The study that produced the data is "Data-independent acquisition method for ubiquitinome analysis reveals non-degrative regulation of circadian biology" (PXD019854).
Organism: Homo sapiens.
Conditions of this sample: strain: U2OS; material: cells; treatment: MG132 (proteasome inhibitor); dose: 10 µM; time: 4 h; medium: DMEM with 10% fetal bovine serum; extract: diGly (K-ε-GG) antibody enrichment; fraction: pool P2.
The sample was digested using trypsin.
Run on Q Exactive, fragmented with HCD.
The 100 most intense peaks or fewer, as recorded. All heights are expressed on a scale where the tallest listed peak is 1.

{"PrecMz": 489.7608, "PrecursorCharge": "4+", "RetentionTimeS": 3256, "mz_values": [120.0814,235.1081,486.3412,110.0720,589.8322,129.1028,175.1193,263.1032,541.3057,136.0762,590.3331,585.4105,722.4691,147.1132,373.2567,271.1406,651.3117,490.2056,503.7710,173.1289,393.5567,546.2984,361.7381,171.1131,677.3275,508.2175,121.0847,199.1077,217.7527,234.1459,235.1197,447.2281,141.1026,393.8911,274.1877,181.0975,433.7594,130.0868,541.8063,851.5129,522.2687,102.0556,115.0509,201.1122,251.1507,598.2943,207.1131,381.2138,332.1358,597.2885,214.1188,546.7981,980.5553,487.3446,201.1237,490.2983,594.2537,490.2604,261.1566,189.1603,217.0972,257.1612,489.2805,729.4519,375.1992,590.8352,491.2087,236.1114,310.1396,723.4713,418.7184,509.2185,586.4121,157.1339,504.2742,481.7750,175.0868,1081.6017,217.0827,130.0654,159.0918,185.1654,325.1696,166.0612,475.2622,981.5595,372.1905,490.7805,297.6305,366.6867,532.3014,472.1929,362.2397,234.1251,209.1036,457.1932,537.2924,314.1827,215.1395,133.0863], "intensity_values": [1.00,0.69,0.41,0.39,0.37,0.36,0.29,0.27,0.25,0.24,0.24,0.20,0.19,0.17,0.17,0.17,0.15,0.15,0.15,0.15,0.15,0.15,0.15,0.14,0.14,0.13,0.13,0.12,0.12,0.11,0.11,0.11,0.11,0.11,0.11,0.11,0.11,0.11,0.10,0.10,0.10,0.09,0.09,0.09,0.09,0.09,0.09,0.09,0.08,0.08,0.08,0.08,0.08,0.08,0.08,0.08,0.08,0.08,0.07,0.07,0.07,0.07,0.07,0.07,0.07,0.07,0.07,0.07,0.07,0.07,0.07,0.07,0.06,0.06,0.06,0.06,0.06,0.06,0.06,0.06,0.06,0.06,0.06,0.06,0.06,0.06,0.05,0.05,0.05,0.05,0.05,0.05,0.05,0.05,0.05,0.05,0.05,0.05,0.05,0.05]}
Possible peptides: {"AK[GG]ESFTPTEEHVLVVR": "near certain, 99%"}
Mods: a diglycine remnant of ubiquitin on K2; Precursor mass error: +1.5 ppm; Matched intensity: 45%; Cleavages seen: 12 of 15; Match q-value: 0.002; Specificity: one end was not made by the enzyme
Peak identities:
| m/z | ion |
|---|---|
| 102.0556 | imm(E) |
| 110.0720 | imm(H) |
| 120.0814 | imm(F) |
| 121.0847 | imm(F) isotope |
| 175.1193 | y1 |
| 257.1612 | y2-NH3 |
| 274.1877 | y2 |
| 314.1827 | b2 |
| 361.7381 | y6^2 |
| 362.2397 | y6^2 isotope |
| 373.2567 | y3 |
| 393.5567 | y10^3 |
| 393.8911 | y10^3 isotope |
| 447.2281 | internal-FTPT |
| 457.1932 | internal-PTEE |
| 481.7750 | y8-H2O^2 |
| 486.3412 | y4 |
| 487.3446 | y4 isotope |
| 532.3014 | y9-H2O^2 |
| 541.3057 | y9^2 |
| 541.8063 | y9^2 isotope |
| 585.4105 | y5 |
| 586.4121 | y5 isotope |
| 589.8322 | y10^2 |
| 590.3331 | y10^2 isotope |
| 590.8352 | y10^2 2nd isotope |
| 594.2537 | internal-PTEEH |
| 677.3275 | b5 |
| 722.4691 | y6 |
| 723.4713 | y6 isotope |
| 851.5129 | y7 |
| 980.5553 | y8 |
| 981.5595 | y8 isotope |
| 1081.6017 | y9 |